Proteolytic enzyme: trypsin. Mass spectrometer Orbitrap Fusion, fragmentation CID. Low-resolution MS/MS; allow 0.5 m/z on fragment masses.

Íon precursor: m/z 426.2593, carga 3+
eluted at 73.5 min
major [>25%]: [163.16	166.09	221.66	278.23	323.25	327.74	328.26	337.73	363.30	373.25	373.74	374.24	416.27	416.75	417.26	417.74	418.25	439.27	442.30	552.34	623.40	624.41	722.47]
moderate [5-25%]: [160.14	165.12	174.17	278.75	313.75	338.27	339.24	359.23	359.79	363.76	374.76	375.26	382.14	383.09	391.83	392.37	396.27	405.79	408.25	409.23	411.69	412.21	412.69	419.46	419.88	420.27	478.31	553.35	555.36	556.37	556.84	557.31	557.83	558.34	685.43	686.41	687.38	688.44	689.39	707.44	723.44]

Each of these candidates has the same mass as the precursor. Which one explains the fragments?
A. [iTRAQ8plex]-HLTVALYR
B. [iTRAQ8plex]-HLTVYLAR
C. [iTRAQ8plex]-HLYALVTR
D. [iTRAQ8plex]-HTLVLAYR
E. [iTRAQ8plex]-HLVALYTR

E ([iTRAQ8plex]-HLVALYTR). Looking at matched b and y ions, we get 8 for A, 8 for B, 8 for C, 6 for D and 12 for E.

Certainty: 95%
Peak annotations: {"221.66": "b_1 2+", "278.23": "b_2 2+", "327.74": "b_3 2+", "363.30": "b_4 2+", "419.88": "b_5 2+", "439.27": "y_3", "442.30": "b_1", "552.34": "y_4", "553.35": "y_4 iso1", "555.36": "b_2", "623.40": "y_5", "624.41": "y_5 iso1", "707.44": "b_4-H2O", "722.47": "y_6", "723.44": "y_6 iso1"}